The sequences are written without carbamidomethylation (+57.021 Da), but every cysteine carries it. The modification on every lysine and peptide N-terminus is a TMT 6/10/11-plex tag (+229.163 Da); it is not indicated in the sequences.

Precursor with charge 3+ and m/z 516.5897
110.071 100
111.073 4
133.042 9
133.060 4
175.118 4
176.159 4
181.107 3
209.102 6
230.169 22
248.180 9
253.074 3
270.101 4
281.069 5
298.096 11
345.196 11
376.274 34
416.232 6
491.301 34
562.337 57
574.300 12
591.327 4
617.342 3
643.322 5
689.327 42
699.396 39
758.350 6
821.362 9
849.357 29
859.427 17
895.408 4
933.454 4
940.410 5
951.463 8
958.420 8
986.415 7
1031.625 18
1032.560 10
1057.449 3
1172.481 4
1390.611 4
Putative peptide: DATGN[+0.9840]CHADK (99%)
Modified residues: deamidation on N5
Monoisotopic mass: 1546.7452 Da
Share of listed intensity explained: 82%
From protein: Profilin (NEMVEDRAFT_v1g246711, A7SQ65)
Location: 16-25
Organism: Nematostella vectensis
Order taken from the database: T3-G4
Peaks accounted for:
110.071 100 Imm-H
111.073 4 Imm-H 13C
133.042 9 Imm-C(cam)
133.060 4 ?
175.118 4 ?
176.159 4 ?
181.107 3 int(HA-28)
209.102 6 int(HA)
230.169 22 tag ion
248.180 9 ?
253.074 3 ?
270.101 4 int(CH-28)
281.069 5 ?
298.096 11 int(CH)
345.196 11 b1
376.274 34 y1
416.232 6 b2
491.301 34 y2
562.337 57 y3
574.300 12 b4
591.327 4 ?
617.342 3 ?
643.322 5 ?
689.327 42 b5
699.396 39 y4
758.350 6 ?
821.362 9 a6
849.357 29 b6
859.427 17 y5
895.408 4 ?
933.454 4 ?
940.410 5 ?
951.463 8 ?
958.420 8 a7
986.415 7 b7
1031.625 18 ?
1032.560 10 ?
1057.449 3 b8
1172.481 4 b9
1390.611 4 ?

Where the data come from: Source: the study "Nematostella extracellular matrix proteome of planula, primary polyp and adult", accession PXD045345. The sample comes from Nematostella vectensis. Experimental condition: material: decellularized mesoglea (extracellular matrix). The digest was prepared with trypsin. Note that the instrument was Q Exactive.